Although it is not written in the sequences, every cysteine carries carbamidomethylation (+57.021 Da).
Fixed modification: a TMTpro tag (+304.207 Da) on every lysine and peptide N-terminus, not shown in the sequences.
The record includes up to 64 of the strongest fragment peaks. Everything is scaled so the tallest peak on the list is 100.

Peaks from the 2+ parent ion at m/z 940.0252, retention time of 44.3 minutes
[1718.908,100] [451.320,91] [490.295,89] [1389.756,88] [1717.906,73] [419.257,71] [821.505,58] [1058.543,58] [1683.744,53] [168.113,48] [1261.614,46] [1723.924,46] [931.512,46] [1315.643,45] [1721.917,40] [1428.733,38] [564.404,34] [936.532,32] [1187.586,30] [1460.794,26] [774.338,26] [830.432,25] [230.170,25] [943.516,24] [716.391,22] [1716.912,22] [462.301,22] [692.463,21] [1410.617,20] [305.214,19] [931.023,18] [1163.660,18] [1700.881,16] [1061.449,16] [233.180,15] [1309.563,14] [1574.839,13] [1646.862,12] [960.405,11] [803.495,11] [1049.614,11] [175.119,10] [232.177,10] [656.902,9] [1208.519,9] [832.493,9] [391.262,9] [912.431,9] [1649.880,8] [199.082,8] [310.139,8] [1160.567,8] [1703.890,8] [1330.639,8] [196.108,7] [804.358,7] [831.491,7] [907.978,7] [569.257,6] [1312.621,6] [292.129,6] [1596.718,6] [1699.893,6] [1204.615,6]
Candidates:
- NAPENLDEQIK [0.99]
Modifications: only the fixed ones | Theoretical neutral mass: 1878.0344 Da | Share of listed intensity explained: 55% | Backbone bonds with an ion: 9 of 10 | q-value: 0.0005 | Organism: Mus musculus | Precursor neutral mass: 1878.036 Da
Identified fragments: 451.320 [y1] | 490.295 [b2] | 1389.756 [y9] | 419.257 [b1] | 821.505 [y4] | 1058.543 [b7] | 931.512 [prec-NH3 2+] | 1315.643 [b9] | 1428.733 [b10] | 564.404 [y2] | 936.532 [y5] | 1187.586 [b8] | 1460.794 [y10] | 830.432 [b5] | 943.516 [b6] | 716.391 [b4] | 462.301 [a2] | 692.463 [y3] | 305.214 [intact tag] | 931.023 [prec-H2O 2+] | 1163.660 [y7] | 803.495 [y4-H2O] | 1049.614 [y6] | 391.262 [a1] | 569.257 [int. PENLD]

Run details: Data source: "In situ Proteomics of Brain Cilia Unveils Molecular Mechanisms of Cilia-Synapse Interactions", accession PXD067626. The sample was prepared from Mus musculus. The sample: extract: streptavidin-enriched biotinylated proteins; fraction: fraction 4. Protease for the digest: trypsin. These are HCD spectra.